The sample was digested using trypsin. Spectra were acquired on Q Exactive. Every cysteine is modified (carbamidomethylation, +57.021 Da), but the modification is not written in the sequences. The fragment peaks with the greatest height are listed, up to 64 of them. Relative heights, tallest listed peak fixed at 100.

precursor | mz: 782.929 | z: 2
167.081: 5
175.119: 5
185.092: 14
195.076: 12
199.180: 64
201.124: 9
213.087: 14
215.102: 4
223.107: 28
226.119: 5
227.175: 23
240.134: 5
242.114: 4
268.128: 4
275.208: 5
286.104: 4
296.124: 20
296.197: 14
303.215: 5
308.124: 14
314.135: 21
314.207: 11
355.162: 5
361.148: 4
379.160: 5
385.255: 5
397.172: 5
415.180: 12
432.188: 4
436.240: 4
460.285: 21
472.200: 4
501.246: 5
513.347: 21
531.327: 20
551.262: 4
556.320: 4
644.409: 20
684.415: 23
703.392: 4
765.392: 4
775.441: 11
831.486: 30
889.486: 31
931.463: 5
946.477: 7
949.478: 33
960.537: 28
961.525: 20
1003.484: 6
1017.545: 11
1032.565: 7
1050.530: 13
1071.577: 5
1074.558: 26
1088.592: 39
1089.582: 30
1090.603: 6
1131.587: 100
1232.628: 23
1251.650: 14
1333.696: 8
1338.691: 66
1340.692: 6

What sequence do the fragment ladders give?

Precursor neutral mass is 1563.843 Da (m/z 782.929, charge state 2+).

From a start of water plus a proton (19.018), the y ions read from the C-terminal end:
y2 275.208: +256.190 = a gap consistent with K + K
y4 460.285: +185.077 = perhaps A + N, or G + Q (order unknown)
y5 531.327: +71.042 = A
y6 644.409: +113.082 = L/I
y7 775.441: +131.032 = M
y8 889.486: +114.045 = N
y9 960.537: +71.051 = A
y? 1088.592: +128.055 = perhaps Q, or A + G (order unknown)
y? 1251.650: +163.058 = Y
y? 1338.691: +87.041 = S
What remains between the final y ion and the whole peptide (MH+)? 226.16 = a gap consistent with L/I + L/I

b series, read from the N-terminus, beginning at a proton (1.007):
b2 227.175: +226.168 = a gap consistent with L/I + L/I
b3 314.207: +87.032 = S

These steps get as far as [226.168]SY[128.055]ANMLA[185.077][256.190], leaving the gaps open. Each L may be isoleucine.

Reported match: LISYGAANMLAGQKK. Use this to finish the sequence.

The gap of 226.168 is LI, calculated 226.168.
The gap of 128.055 is GA, calculated 128.059.
The gap of 185.077 is GQ, calculated 185.080.
The gap of 256.190 is KK, calculated 256.190.
Peptide mass: 1563.844 Da (calculated).

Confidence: 0.99
Peak assignments:
199.180 a2
227.175 b2
275.208 y2
296.197 b3-18
308.124 SYG internal
314.207 b3
379.160 SYGA internal
385.255 y3-18
460.285 y4
531.327 y5
644.409 y6
775.441 y7
889.486 y8
960.537 y9
1071.577 y11-17
1088.592 y11
1251.650 y12
1338.691 y13